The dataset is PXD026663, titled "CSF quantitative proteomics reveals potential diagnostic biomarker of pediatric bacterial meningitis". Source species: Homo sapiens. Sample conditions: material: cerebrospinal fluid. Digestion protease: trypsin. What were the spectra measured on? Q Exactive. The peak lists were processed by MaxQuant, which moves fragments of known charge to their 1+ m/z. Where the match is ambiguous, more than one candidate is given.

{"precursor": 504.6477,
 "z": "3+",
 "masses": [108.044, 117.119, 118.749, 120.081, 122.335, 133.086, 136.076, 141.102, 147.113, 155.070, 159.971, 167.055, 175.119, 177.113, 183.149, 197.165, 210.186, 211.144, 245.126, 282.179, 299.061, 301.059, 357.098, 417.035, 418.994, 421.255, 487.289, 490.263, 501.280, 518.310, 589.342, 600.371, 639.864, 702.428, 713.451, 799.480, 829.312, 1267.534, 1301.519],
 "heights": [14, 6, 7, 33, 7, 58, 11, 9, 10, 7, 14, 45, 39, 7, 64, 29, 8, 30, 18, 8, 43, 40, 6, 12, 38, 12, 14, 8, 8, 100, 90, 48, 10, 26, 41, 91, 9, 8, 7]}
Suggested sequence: [Carbamidomethyl]-KTTVILPLAPFVR (45%) or K[Carbamidomethyl]TTVILPLAPFVR (25%)
Matched peaks, assuming the first:
120.081 → F immonium
175.119 → y1
183.149 → internal-LP-CO
211.144 → internal-LP
245.126 → internal-PF
282.179 → internal-PLA
421.255 → y3
487.289 → b4
501.280 → y4-NH3
518.310 → y4
589.342 → y5
600.371 → b5
702.428 → y6
713.451 → b6
799.480 → y7